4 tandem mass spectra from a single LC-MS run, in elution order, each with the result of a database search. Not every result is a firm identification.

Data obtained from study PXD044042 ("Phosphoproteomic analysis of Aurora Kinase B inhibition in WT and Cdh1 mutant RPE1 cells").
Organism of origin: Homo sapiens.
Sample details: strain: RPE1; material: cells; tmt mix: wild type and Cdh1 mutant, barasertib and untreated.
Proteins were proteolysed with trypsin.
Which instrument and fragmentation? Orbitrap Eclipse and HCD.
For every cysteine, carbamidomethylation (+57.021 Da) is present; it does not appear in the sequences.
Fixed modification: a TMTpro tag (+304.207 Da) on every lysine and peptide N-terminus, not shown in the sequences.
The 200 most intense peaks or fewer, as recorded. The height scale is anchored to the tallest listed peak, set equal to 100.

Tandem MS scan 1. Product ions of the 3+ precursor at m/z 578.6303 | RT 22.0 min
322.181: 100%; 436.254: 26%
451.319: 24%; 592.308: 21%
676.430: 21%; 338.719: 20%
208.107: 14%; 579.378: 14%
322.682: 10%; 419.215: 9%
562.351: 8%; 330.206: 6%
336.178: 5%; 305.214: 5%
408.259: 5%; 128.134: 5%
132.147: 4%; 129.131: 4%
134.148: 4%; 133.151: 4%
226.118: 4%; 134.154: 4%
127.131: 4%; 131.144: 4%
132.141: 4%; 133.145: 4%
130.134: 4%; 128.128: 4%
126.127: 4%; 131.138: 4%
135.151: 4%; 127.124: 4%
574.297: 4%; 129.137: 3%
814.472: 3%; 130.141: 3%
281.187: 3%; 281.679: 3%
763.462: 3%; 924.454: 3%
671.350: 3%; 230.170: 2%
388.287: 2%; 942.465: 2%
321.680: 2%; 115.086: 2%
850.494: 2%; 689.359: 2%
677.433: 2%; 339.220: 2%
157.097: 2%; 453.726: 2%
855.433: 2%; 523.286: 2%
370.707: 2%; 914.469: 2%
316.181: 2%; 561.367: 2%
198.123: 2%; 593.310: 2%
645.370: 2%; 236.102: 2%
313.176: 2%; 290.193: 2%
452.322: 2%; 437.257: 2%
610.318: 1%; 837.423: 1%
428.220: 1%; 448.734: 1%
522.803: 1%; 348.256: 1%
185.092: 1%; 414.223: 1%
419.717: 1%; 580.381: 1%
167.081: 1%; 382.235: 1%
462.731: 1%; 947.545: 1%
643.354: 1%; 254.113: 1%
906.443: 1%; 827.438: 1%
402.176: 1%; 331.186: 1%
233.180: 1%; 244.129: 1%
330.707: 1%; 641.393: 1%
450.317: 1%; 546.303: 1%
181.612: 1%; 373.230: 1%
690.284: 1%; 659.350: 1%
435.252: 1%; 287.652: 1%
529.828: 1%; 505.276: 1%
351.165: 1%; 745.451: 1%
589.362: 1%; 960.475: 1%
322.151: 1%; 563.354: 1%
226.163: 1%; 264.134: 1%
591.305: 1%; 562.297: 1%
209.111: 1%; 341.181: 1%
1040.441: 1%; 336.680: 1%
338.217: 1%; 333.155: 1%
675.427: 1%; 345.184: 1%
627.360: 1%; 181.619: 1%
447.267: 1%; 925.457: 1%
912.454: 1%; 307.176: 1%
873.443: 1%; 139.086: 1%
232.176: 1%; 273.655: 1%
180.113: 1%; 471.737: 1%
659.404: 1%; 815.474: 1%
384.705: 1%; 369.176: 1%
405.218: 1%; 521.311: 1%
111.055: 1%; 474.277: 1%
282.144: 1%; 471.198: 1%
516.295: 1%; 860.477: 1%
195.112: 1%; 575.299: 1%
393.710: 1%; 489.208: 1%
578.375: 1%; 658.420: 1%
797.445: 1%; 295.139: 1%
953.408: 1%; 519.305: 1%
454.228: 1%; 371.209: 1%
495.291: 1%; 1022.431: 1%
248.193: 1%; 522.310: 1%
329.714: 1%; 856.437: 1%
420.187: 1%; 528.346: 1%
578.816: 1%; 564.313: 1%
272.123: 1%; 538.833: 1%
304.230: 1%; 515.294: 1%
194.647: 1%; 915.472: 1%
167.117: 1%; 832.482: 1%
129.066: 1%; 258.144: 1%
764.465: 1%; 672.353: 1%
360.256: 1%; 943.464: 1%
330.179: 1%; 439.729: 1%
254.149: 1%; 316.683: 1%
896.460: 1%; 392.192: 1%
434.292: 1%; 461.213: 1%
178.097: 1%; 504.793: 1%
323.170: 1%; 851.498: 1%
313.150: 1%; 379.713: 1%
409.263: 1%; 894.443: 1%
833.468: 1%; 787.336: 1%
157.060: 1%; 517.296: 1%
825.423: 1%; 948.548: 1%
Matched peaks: 451.319 (y_1), 226.163 (y_1++), 290.193 (y_2++), 676.430 (y_3), 338.719 (y_3++), 763.462 (y_4), 382.235 (y_4++), 850.494 (y_5), 947.545 (y_6), 474.277 (y_6++), 522.803 (y_7++), 436.254 (b_1), 523.286 (b_2), 690.284 (b_3), 787.336 (b_4), 434.292 (y_1-NH3), 561.367 (y_2-H2O), 562.351 (y_2-NH3), 281.679 (y_2-NH3++), 658.420 (y_3-H2O), 659.404 (y_3-NH3), 330.206 (y_3-NH3++), 745.451 (y_4-H2O), 373.230 (y_4-H2O++), 832.482 (y_5-H2O), 833.468 (y_5-NH3), 505.276 (b_2-H2O), 592.308 (b_3-H3PO4), 689.359 (b_4-H3PO4), 873.443 (b_6-H3PO4), 953.408 (b_6-H2O), 960.475 (b_7-H3PO4), 1040.441 (b_7-H2O), 408.259 (a_1), 495.291 (a_2), 157.097 (internal PS-CO), 167.081 (internal PS-H2O), 167.117 (internal PP-CO), 185.092 (internal PS), 195.112 (internal PP), 198.123 (internal PQ-CO), 226.118 (internal PQ), 254.113 (internal PSS-H2O), 264.134 (internal PPS-H2O), 272.123 (internal PSS), 282.144 (internal PPS), 295.139 (internal SPQ-H2O), 313.150 (internal SPQ), 369.176 (internal PPSS), 305.214 (intact tag), 126.127 (reporter), 127.124 (reporter), 127.131 (reporter), 128.128 (reporter), 128.134 (reporter), 129.131 (reporter), 129.137 (reporter), 130.134 (reporter), 130.141 (reporter), 131.138 (reporter), 131.144 (reporter), 132.141 (reporter), 132.147 (reporter), 133.145 (reporter), 133.151 (reporter), 134.148 (reporter), 134.154 (reporter), 135.151 (reporter), 330.707 (y_3-NH3++ M+1), 339.220 (y_3++ M+1), 409.263 (a_1 M+1), 437.257 (b_1 M+1), 452.322 (y_1 M+1), 563.354 (y_2-NH3 M+1), 593.310 (b_3-H3PO4 M+1), 677.433 (y_3 M+1), 764.465 (y_4 M+1), 851.498 (y_5 M+1), 948.548 (y_6 M+1)
Suggested sequence: MSS[+79.9663]PPSSPQK (98%)
Error: -1.5 ppm | Intensity explained: 51% | Protein match: Fibronectin type-III domain-containing protein 3A (FNDC3A, Q9Y2H6) | Protein positions: 201-210

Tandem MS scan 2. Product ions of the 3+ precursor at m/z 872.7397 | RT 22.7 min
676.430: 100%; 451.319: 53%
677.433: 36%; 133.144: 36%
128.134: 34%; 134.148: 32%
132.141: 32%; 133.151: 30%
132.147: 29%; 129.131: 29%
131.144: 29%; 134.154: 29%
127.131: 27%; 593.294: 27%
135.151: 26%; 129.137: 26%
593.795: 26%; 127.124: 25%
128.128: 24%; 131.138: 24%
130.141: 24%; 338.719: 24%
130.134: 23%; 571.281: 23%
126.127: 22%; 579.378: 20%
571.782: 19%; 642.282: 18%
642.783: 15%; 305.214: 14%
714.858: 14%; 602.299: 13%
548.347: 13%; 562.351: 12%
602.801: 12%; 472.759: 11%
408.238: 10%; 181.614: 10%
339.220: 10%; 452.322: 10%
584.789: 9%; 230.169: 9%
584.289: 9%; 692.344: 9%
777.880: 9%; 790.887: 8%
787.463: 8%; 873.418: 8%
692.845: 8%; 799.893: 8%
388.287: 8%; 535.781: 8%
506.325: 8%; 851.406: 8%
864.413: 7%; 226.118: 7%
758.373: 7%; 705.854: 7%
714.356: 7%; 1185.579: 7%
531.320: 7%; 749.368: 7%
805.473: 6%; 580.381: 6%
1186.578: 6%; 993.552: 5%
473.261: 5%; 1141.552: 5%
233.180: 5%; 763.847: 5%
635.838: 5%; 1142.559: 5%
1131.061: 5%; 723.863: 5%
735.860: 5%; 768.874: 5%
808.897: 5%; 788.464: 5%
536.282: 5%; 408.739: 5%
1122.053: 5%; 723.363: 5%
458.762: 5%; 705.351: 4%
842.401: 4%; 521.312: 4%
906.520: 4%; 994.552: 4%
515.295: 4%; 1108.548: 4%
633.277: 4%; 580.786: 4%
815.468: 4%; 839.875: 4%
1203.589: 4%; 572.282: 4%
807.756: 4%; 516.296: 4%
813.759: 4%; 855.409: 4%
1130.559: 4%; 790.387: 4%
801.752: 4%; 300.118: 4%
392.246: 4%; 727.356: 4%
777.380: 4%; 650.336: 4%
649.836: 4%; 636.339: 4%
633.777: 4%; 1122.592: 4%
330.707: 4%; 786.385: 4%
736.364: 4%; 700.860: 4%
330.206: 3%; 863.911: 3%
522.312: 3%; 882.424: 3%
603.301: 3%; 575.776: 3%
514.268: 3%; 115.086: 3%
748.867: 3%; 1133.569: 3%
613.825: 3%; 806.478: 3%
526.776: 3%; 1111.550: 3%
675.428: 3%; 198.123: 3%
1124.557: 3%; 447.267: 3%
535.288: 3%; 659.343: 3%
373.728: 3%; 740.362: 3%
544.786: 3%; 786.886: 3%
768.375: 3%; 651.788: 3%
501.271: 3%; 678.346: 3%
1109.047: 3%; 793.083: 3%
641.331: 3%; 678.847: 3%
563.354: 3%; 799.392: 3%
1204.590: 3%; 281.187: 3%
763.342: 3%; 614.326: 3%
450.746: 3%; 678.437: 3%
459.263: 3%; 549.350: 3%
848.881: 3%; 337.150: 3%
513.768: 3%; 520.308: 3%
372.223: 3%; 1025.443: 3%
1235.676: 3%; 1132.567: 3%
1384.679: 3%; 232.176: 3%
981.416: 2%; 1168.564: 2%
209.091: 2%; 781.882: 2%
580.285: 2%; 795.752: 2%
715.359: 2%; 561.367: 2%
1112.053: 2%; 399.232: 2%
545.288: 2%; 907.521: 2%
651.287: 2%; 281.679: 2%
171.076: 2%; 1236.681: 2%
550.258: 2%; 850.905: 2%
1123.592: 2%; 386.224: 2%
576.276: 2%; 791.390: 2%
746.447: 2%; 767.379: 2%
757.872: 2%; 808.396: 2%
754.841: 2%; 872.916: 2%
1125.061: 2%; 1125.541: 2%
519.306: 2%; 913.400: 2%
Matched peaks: 451.319 (y_1), 579.378 (y_2), 676.430 (y_3), 338.719 (y_3++), 805.473 (y_4), 906.520 (y_5), 392.246 (b_1), 548.347 (b_2), 746.447 (b_4), 373.728 (b_4++), 550.258 (b_7++), 651.287 (b_9++), 561.367 (y_2-H2O), 562.351 (y_2-NH3), 281.679 (y_2-NH3++), 330.206 (y_3-NH3++), 787.463 (y_4-H2O), 531.320 (b_2-NH3), 815.468 (b_5-H3PO4), 408.238 (b_5-H3PO4++), 472.759 (b_6-H3PO4++), 501.271 (b_7-H3PO4++), 544.786 (b_8-H3PO4++), 1203.589 (b_9-H3PO4), 602.299 (b_9-H3PO4++), 642.282 (b_9-H2O++), 723.363 (b_11-H3PO4++), 763.342 (b_11-H2O++), 198.123 (internal PQ-CO), 226.118 (internal PQ), 305.214 (intact tag), 126.127 (reporter), 127.124 (reporter), 127.131 (reporter), 128.128 (reporter), 128.134 (reporter), 129.131 (reporter), 129.137 (reporter), 130.134 (reporter), 130.141 (reporter), 131.138 (reporter), 131.144 (reporter), 132.141 (reporter), 132.147 (reporter), 133.144 (reporter), 133.151 (reporter), 134.148 (reporter), 134.154 (reporter), 135.151 (reporter), 339.220 (y_3++ M+1), 408.739 (b_5-H3PO4++ M+1), 452.322 (y_1 M+1), 473.261 (b_6-H3PO4++ M+1), 545.288 (b_8-H3PO4++ M+1), 549.350 (b_2 M+1), 563.354 (y_2-NH3 M+1), 580.381 (y_2 M+1), 602.801 (b_9-H3PO4++ M+1), 603.301 (b_9-H3PO4++ M+2), 642.783 (b_9-H2O++ M+1), 651.788 (b_9++ M+1), 677.433 (y_3 M+1), 678.437 (y_3 M+2), 723.863 (b_11-H3PO4++ M+1), 788.464 (y_4-H2O M+1), 806.478 (y_4 M+1), 907.521 (y_5 M+1), 1204.590 (b_9-H3PO4 M+1)
Suggested sequence: SRPTS[+79.9663]EGSDIES[+79.9663]TEPQK (80%); alternatively SRPTS[+79.9663]EGS[+79.9663]DIESTEPQK (15%)
Protein match: La-related protein 7 (LARP7, Q4G0J3) | Protein positions: 254-270

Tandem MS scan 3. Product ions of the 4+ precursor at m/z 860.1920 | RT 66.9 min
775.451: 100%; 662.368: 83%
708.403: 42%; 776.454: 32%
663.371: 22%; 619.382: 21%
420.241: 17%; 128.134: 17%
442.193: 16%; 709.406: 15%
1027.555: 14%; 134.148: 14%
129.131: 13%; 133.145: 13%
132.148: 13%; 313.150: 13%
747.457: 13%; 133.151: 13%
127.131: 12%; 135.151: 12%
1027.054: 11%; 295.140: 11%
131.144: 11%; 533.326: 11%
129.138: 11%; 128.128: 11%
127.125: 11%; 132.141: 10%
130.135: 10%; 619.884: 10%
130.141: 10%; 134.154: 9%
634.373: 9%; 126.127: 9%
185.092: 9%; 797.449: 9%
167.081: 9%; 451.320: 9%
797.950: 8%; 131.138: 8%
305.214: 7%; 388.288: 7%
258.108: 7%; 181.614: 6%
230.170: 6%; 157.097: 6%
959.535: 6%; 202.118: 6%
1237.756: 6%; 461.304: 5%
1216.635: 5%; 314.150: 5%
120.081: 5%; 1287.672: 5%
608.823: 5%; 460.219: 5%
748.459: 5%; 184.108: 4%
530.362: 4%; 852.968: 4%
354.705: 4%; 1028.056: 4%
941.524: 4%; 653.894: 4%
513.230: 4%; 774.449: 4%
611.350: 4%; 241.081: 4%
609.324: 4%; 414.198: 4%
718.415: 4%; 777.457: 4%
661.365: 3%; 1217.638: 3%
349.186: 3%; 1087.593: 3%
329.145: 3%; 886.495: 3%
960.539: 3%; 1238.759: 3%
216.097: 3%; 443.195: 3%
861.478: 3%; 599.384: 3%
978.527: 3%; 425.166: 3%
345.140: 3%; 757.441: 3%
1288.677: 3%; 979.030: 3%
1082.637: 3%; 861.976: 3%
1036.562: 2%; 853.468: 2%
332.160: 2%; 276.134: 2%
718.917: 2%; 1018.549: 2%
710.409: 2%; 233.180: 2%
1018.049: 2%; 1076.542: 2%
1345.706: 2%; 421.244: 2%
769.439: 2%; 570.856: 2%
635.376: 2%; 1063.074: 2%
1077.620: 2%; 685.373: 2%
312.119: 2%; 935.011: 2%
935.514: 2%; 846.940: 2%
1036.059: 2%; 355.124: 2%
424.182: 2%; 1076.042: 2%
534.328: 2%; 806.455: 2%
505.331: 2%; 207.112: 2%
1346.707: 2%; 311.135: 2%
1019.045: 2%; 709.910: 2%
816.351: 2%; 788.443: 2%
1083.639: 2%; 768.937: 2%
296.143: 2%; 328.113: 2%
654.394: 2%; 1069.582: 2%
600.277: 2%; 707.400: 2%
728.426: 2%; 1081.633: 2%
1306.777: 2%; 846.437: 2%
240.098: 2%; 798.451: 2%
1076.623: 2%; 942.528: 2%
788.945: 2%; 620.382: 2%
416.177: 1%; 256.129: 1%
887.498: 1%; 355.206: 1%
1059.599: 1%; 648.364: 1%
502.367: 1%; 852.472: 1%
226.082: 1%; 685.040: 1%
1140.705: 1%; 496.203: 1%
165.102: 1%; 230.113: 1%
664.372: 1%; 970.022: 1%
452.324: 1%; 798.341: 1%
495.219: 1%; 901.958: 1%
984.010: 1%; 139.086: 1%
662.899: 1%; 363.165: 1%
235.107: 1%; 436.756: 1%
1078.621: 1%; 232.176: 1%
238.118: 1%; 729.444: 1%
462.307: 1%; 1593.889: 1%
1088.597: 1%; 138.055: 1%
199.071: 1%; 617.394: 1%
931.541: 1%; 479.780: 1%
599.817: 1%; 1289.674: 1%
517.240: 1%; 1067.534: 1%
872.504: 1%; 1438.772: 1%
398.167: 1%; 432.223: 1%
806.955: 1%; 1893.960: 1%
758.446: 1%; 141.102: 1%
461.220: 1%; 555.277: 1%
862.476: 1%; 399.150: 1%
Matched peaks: 451.320 (y_1), 611.350 (y_2), 708.403 (y_3), 354.705 (y_3++), 1140.705 (y_4), 570.856 (y_4++), 1237.756 (y_5), 619.382 (y_5++), 846.437 (y_9++), 1076.042 (y_13++), 420.241 (b_1), 533.326 (b_2), 662.368 (b_3), 775.451 (b_4), 872.504 (b_5), 959.535 (b_6), 1087.593 (b_7), 1216.635 (b_8), 1287.672 (b_9), 1306.777 (y_6-H3PO4), 653.894 (y_6-H3PO4++), 718.415 (y_7-H3PO4++), 768.937 (y_8-H3PO4++), 1593.889 (y_9-H3PO4), 797.449 (y_9-H3PO4++), 901.958 (y_10-NH3++), 935.011 (y_11-H3PO4++), 978.527 (y_12-H3PO4++), 1027.054 (y_13-H3PO4++), 1067.534 (y_13-NH3++), 757.441 (b_4-H2O), 941.524 (b_6-H2O), 1069.582 (b_7-H2O), 505.331 (a_2), 634.373 (a_3), 747.457 (a_4), 931.541 (a_6), 1059.599 (a_7), 157.097 (internal PS-CO), 167.081 (internal PS-H2O), 185.092 (internal PS), 207.112 (internal SF-CO), 216.097 (internal SQ), 230.113 (internal QE-CO), 235.107 (internal SF), 238.118 (internal APS-H2O), 240.098 (internal QE-H2O), 256.129 (internal APS), 258.108 (internal QE), 276.134 (internal FQ), 295.140 (internal PSQ-H2O), 311.135 (internal QEA-H2O), 313.150 (internal PSQ), 314.150 (internal PSF-H2O), 329.145 (internal QEA), 332.160 (internal PSF), 345.140 (internal SQE), 363.165 (internal SFQ), 416.177 (internal SQEA), 442.193 (internal PSQE), 460.219 (internal PSFQ), 502.367 (internal PK-CO), 513.230 (internal PSQEA), 517.240 (internal PSFQG), 530.362 (internal PK), 120.081 (Imm-F), 305.214 (intact tag), 126.127 (reporter), 127.125 (reporter), 127.131 (reporter), 128.128 (reporter), 128.134 (reporter), 129.131 (reporter), 129.138 (reporter), 130.135 (reporter), 130.141 (reporter), 131.138 (reporter), 131.144 (reporter), 132.141 (reporter), 132.148 (reporter), 133.145 (reporter), 133.151 (reporter), 134.148 (reporter), 134.154 (reporter), 135.151 (reporter), 296.143 (internal PSQ-H2O M+1), 355.206 (y_3++ M+1), 421.244 (b_1 M+1), 443.195 (internal PSQE M+1), 452.324 (y_1 M+1), 461.220 (internal PSFQ M+1), 534.328 (b_2 M+1), 619.884 (y_5++ M+1), 620.382 (y_5++ M+2), 635.376 (a_3 M+1), 654.394 (y_6-H3PO4++ M+1), 663.371 (b_3 M+1), 664.372 (b_3 M+2), 709.406 (y_3 M+1), 710.409 (y_3 M+2), 718.917 (y_7-H3PO4++ M+1), 748.459 (a_4 M+1), 758.446 (b_4-H2O M+1), 769.439 (y_8-H3PO4++ M+1), 776.454 (b_4 M+1), 777.457 (b_4 M+2), 797.950 (y_9-H3PO4++ M+1), 798.451 (y_9-H3PO4++ M+2), 846.940 (y_9++ M+1), 935.514 (y_11-H3PO4++ M+1), 942.528 (b_6-H2O M+1), 960.539 (b_6 M+1), 979.030 (y_12-H3PO4++ M+1), 1027.555 (y_13-H3PO4++ M+1), 1028.056 (y_13-H3PO4++ M+2), 1076.542 (y_13++ M+1), 1088.597 (b_7 M+1), 1217.638 (b_8 M+1), 1238.759 (y_5 M+1), 1288.677 (b_9 M+1), 1289.674 (b_9 M+2)
Suggested sequence: DLELPSQEAPSFQGTES[+79.9663]PKPCK (99%)
Error: -0.5 ppm | Intensity explained: 84% | Protein match: Inactive rhomboid protein 2 (RHBDF2, Q6PJF5) | Protein positions: 161-182

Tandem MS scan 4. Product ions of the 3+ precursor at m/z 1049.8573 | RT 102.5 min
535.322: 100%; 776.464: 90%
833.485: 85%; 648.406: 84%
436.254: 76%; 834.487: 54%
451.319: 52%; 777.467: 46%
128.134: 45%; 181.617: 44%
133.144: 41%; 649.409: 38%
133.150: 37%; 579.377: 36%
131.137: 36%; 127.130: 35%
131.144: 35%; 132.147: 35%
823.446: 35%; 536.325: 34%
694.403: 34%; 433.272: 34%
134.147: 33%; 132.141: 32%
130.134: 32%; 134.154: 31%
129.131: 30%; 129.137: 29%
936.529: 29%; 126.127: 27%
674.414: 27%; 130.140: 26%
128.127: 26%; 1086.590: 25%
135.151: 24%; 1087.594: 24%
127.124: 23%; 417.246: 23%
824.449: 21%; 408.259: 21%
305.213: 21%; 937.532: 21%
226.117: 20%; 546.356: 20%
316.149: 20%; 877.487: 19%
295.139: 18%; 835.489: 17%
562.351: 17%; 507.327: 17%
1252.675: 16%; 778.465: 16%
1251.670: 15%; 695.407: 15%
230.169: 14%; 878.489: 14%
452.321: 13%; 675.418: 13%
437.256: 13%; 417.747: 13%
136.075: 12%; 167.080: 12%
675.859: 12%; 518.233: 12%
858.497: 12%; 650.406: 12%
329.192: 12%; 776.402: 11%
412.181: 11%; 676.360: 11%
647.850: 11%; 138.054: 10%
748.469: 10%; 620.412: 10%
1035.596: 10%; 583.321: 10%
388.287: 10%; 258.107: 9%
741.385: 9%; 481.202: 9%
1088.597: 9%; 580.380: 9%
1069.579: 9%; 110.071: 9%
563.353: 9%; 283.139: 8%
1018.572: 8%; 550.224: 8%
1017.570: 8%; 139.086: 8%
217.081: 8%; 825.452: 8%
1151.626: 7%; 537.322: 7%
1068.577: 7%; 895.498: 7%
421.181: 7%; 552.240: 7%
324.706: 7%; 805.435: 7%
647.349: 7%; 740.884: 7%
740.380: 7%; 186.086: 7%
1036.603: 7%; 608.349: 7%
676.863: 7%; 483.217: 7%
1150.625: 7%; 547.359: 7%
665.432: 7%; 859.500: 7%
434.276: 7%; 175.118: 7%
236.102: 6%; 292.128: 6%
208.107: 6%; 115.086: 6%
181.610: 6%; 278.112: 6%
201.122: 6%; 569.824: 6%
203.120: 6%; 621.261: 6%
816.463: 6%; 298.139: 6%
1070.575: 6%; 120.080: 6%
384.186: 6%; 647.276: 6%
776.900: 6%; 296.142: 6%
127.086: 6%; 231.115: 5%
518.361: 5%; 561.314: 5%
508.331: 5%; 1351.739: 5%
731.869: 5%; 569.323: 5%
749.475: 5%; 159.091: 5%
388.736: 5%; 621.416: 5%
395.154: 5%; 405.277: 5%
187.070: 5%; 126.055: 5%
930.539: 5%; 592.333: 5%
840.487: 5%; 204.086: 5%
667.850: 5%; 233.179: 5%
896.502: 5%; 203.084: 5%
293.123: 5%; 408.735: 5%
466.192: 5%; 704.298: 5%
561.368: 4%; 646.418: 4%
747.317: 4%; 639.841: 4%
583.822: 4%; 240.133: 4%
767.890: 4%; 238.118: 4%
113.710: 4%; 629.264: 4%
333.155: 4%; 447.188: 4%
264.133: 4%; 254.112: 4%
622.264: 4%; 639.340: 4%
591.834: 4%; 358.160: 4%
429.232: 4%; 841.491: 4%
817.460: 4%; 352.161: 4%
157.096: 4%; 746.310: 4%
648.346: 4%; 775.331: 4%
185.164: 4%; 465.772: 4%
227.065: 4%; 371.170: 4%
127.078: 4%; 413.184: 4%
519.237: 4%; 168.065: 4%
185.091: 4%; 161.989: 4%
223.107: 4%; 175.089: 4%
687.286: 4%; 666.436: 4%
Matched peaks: 451.319 (y_1), 579.377 (y_2), 694.403 (y_3), 823.446 (y_4), 936.529 (y_5), 1035.596 (y_6), 1150.625 (y_7), 1251.670 (y_8), 436.254 (b_1), 535.322 (b_2), 648.406 (b_3), 776.464 (b_4), 833.485 (b_5), 930.539 (b_6), 1017.570 (b_7), 561.368 (y_2-H2O), 562.351 (y_2-NH3), 805.435 (y_4-H2O), 1018.572 (y_6-NH3), 816.463 (b_5-NH3), 1086.590 (b_8-H3PO4), 408.259 (a_1), 507.327 (a_2), 620.412 (a_3), 748.469 (a_4), 157.096 (internal PS-CO), 167.080 (internal PS-H2O), 175.089 (internal AM-CO), 185.091 (internal PS), 186.086 (internal QG), 187.070 (internal GE), 201.122 (internal VT), 203.084 (internal AM), 203.120 (internal MV-CO), 217.081 (internal TD), 226.117 (internal PQ), 231.115 (internal MV), 258.107 (internal GEA), 283.139 (internal QGP), 298.139 (internal VTD-H2O), 316.149 (internal VTD), 358.160 (internal LED), 412.181 (internal PQGE), 429.232 (internal TDVL), 447.188 (internal MVTD), 483.217 (internal PQGEA), 305.213 (intact tag), 126.127 (reporter), 127.124 (reporter), 127.130 (reporter), 128.127 (reporter), 128.134 (reporter), 129.131 (reporter), 129.137 (reporter), 130.134 (reporter), 130.140 (reporter), 131.137 (reporter), 131.144 (reporter), 132.141 (reporter), 132.147 (reporter), 133.144 (reporter), 133.150 (reporter), 134.147 (reporter), 134.154 (reporter), 135.151 (reporter), 413.184 (internal PQGE M+1), 437.256 (b_1 M+1), 452.321 (y_1 M+1), 508.331 (a_2 M+1), 536.325 (b_2 M+1), 563.353 (y_2-NH3 M+1), 580.380 (y_2 M+1), 621.416 (a_3 M+1), 649.409 (b_3 M+1), 695.407 (y_3 M+1), 749.475 (a_4 M+1), 777.467 (b_4 M+1), 778.465 (b_4 M+2), 817.460 (b_5-NH3 M+1), 824.449 (y_4 M+1), 825.452 (y_4 M+2), 834.487 (b_5 M+1), 835.489 (b_5 M+2), 937.532 (y_5 M+1), 1036.603 (y_6 M+1), 1087.594 (b_8-H3PO4 M+1), 1088.597 (b_8-H3PO4 M+2), 1151.626 (y_7 M+1), 1252.675 (y_8 M+1)
Suggested sequence: MVIQGPSS[+79.9663]PQGEAMVTDVLEDQK (98%)
Error: -0.8 ppm | Intensity explained: 70% | Protein match: TP53-binding protein 1 (TP53BP1, Q12888) | Protein positions: 1107-1129